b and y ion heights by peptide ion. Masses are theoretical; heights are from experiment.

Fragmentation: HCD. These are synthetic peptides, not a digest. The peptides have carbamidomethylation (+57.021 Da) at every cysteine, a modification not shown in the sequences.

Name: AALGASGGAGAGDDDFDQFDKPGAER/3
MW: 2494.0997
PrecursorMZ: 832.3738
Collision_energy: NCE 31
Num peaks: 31
143.081 18 b(2)
175.119 20 y(1)
256.166 40 b(3)
304.162 6 y(2)
313.187 22 b(4)
329.188 6 y(6)^2
375.199 3 y(3)
384.224 13 b(5)
432.220 8 y(4)
524.265 3 y(9)^2
529.273 100 y(5)
581.778 4 y(10)^2
655.312 8 y(11)^2
656.336 5 b(9)
657.368 41 y(6)
712.826 5 y(12)^2
772.395 13 y(7)
827.853 3 y(14)^2
856.363 15 y(15)^2
891.882 7 y(16)^2
919.463 11 y(8)
920.393 25 y(17)^2
955.911 4 y(18)^2
984.422 6 y(19)^2
1012.933 10 y(20)^2
1047.522 15 y(9)
1056.449 13 y(21)^2
1120.478 7 y(23)^2
1162.549 6 y(10)
1309.617 5 y(11)
1424.644 4 y(12)

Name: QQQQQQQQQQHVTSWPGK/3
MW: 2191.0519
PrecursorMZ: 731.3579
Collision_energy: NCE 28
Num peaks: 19
147.113 14 y(1)
204.134 10 y(2)
257.124 43 b(2)
301.187 100 y(3)
385.183 30 b(3)
487.266 14 y(4)
513.242 15 b(4)
574.298 15 y(5)
584.299 14 y(10)^2
641.300 8 b(5)
648.328 20 y(11)^2
675.346 17 y(6)
712.357 22 y(12)^2
759.364 18 b(12)^2
776.387 28 y(13)^2
840.416 20 y(14)^2
904.445 15 y(15)^2
911.473 18 y(8)
968.475 26 y(16)^2

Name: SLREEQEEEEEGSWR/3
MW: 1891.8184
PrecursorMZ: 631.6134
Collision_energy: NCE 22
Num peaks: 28
175.119 10 y(1)
201.123 5 b(2)
317.651 6 y(5)^2
357.224 6 b(3)
361.198 16 y(2)
372.188 10 b(6)^2
382.172 9 y(6)^2
436.709 27 b(7)^2
446.693 8 y(7)^2
448.230 17 y(3)
501.230 51 b(8)^2
505.252 100 y(4)
511.215 8 y(8)^2
565.752 65 b(9)^2
615.310 14 b(5)
630.273 64 b(10)^2
634.294 76 y(5)
694.794 31 b(11)^2
743.368 28 b(6)
763.337 64 y(6)
846.858 5 y(13)^2
872.411 30 b(7)
892.380 45 y(7)
1001.453 27 b(8)
1021.422 18 y(8)
1130.496 17 b(9)
1150.465 4 y(9)
1259.539 7 b(10)

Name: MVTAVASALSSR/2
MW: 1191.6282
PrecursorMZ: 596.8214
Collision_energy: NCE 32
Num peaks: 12
175.119 45 y(1)
231.116 41 b(2)
332.164 23 b(3)
349.183 14 y(3)
403.201 18 b(4)
462.267 15 y(4)
533.304 23 y(5)
620.336 59 y(6)
691.373 85 y(7)
790.442 63 y(8)
861.479 42 y(9)
962.527 100 y(10)

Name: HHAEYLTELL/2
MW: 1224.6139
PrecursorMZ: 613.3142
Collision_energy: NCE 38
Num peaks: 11
132.102 30 y(1)
245.186 30 y(2)
275.125 84 b(2)
319.638 11 b(5)^2
346.162 13 b(3)
426.704 12 b(7)^2
475.205 53 b(4)
638.268 100 b(5)
751.352 49 b(6)
852.400 14 b(7)
981.442 22 b(8)

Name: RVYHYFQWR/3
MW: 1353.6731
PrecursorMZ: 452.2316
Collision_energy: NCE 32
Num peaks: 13
175.119 60 y(1)
256.177 6 b(2)
278.653 29 b(4)^2
360.185 11 b(5)^2
361.198 18 y(2)
419.240 88 b(3)
468.727 4 y(6)^2
489.257 49 y(3)
556.299 92 b(4)
636.325 100 y(4)
719.362 7 b(5)
799.389 60 y(5)
936.448 4 y(6)

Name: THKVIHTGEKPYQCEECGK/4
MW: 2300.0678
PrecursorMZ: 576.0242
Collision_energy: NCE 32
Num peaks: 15
147.113 21 y(1)
204.134 10 y(2)
239.114 83 b(2)
358.714 46 b(6)^2
364.165 29 y(3)
409.238 15 b(7)^2
574.912 38 y(14)^3
622.250 17 y(5)
646.644 20 b(16)^3
688.328 100 y(17)^3
742.811 20 y(12)^2
782.281 33 y(6)
793.335 66 y(13)^2
918.406 19 y(15)^2
1170.455 21 y(9)

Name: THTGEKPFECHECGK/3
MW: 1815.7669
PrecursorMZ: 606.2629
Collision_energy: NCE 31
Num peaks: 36
147.113 5 y(1)
204.134 8 y(2)
239.114 99 b(2)
315.637 2 y(5)^2
327.664 1 b(6)^2
340.162 12 b(3)
364.165 18 y(3)
376.190 1 b(7)^2
395.652 5 y(6)^2
397.183 1 b(4)
449.725 1 b(8)^2
460.173 1 y(7)^2
493.208 8 y(4)
514.246 1 b(9)^2
526.226 4 b(5)
533.708 1 y(8)^2
582.234 20 y(9)^2
594.261 12 b(10)^2
630.266 9 y(5)
646.282 13 y(10)^2
654.321 4 b(6)
662.791 2 b(11)^2
710.803 3 y(11)^2
727.312 2 b(12)^2
739.314 26 y(12)^2
789.837 100 y(13)^2
807.327 2 b(13)^2
835.838 3 b(14)^2
858.367 1 y(14)^2
898.442 1 b(8)
919.340 8 y(7)
1027.484 1 b(9)
1066.408 6 y(8)
1163.461 34 y(9)
1187.515 1 b(10)
1291.556 1 y(10)

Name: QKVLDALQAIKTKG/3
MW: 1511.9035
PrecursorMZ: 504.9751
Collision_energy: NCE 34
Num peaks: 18
204.134 23 y(2)
273.684 8 y(5)^2
305.182 44 y(3)
309.203 13 y(6)^2
328.192 19 b(6)^2
356.229 11 b(3)
373.232 26 y(7)^2
433.277 68 y(4)
465.293 11 y(9)^2
522.806 19 y(10)^2
546.361 39 y(5)
579.348 25 y(11)^2
617.398 100 y(6)
628.882 17 y(12)^2
655.377 25 b(6)
745.457 46 y(7)
768.461 13 b(7)
1044.605 16 y(10)

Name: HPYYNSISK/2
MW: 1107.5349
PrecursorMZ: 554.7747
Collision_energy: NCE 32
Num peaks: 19
147.113 41 y(1)
234.145 100 y(2)
235.119 97 b(2)
338.148 2 b(5)^2
347.229 8 y(3)
381.664 3 b(6)^2
398.182 6 b(3)
434.261 12 y(4)
481.722 4 b(8)^2
486.245 71 y(8)^2
548.304 14 y(5)
561.246 7 b(4)
675.289 15 b(5)
711.367 45 y(6)
762.321 32 b(6)
874.430 49 y(7)
875.405 25 b(7)
962.437 13 b(8)
971.483 88 y(8)

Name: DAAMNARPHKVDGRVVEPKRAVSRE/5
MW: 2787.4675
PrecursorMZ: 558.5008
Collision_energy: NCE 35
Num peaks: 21
148.060 22 y(1)
187.071 48 b(2)
258.108 17 b(3)
304.162 1 y(2)
359.204 1 y(6)^2
391.194 1 y(3)
471.778 32 y(8)^2
475.948 1 y(12)^3
494.955 100 y(13)^3
533.297 3 y(14)^3
536.299 2 y(9)^2
546.772 1 b(10)^2
561.299 5 y(5)
566.320 5 y(15)^3
585.833 3 y(10)^2
609.018 3 y(16)^3
635.367 4 y(11)^2
653.820 3 b(12)^2
654.705 1 y(17)^3
687.055 8 y(18)^3
799.442 1 y(14)^2